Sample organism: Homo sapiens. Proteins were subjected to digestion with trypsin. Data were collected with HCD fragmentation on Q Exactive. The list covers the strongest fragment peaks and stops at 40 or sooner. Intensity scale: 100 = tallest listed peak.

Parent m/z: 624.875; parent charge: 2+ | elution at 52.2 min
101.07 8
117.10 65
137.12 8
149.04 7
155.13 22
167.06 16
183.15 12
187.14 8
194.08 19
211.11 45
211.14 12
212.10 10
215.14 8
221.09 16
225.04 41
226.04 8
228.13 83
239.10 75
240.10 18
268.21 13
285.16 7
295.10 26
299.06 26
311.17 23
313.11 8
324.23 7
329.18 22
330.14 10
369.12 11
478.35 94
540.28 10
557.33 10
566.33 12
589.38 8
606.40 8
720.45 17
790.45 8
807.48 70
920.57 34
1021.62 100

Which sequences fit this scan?
VQTLSNQPLLK(+8)
Confidence: high, 99%

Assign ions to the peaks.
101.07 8 immonium Q
117.10 65 ?
137.12 8 y1-H2O+
149.04 7 ?
155.13 22 y1+
167.06 16 ?
183.15 12 internal PL-CO
187.14 8 internal TL-CO
194.08 19 ?
211.11 45 b2-NH3+
211.14 12 internal PL
212.10 10 ?
215.14 8 internal TL
221.09 16 ?
225.04 41 ?
226.04 8 ?
228.13 83 b2+
239.10 75 ?
240.10 18 ?
268.21 13 y2+
285.16 7 ?
295.10 26 ?
299.06 26 ?
311.17 23 b3-H2O+
313.11 8 ?
324.23 7 internal PLL
329.18 22 b3+
330.14 10 internal SNQ
369.12 11 ?
478.35 94 y4+
540.28 10 ?
557.33 10 ?
566.33 12 y10-H2O++
589.38 8 y5-NH3+
606.40 8 y5+
720.45 17 y6+
790.45 8 y7-NH3+
807.48 70 y7+
920.57 34 y8+
1021.62 100 y9+